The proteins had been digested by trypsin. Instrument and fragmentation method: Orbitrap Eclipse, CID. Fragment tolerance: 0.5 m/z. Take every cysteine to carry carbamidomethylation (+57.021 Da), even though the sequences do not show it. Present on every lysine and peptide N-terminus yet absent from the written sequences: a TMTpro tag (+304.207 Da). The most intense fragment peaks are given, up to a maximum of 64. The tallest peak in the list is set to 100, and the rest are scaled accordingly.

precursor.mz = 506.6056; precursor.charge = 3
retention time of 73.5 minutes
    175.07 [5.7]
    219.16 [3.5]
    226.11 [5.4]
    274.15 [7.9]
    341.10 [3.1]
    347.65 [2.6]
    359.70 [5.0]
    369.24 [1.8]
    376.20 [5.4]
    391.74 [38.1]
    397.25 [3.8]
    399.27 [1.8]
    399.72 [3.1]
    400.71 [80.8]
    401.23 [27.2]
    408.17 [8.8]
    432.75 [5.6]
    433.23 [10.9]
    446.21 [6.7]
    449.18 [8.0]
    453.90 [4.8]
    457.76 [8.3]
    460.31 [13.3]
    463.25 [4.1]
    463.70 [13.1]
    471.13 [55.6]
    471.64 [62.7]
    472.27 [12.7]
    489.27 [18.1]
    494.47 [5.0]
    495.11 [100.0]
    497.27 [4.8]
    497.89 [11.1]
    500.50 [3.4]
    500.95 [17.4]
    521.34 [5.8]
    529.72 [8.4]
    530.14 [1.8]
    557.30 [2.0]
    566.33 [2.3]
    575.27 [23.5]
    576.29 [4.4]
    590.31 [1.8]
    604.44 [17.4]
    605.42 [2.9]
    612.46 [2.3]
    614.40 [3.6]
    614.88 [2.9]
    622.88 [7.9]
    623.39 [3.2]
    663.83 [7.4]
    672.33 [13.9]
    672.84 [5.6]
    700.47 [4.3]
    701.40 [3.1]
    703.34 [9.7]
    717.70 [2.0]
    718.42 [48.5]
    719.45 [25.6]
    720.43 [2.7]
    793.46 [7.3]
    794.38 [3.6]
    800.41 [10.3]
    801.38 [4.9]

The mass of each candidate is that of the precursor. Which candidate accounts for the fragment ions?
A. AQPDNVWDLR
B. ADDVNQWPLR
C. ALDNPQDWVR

C, namely ALDNPQDWVR. b and y ions matched: 3 for A, 2 for B and 12 for C.

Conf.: very high
Peak assignments: y1 (175.07) | y2 (274.15) | y3 (460.31) | y4 (575.27) | y5 (703.34) | y6 (800.41) | y6(2+) (400.71) | y7(2+) (457.76) | b1 (376.20) | b2 (489.27) | b3 (604.44) | b4 (718.42) | b5(2+) (408.17) | b7(2+) (529.72) | b8(2+) (622.88) | b9(2+) (672.33) | y6-18(2+) (391.74) | b4-18 (700.47) | precursor-18(3+) (500.95) | b3 iso1 (605.42) | b4 iso1 (719.45) | y6 iso1 (801.38)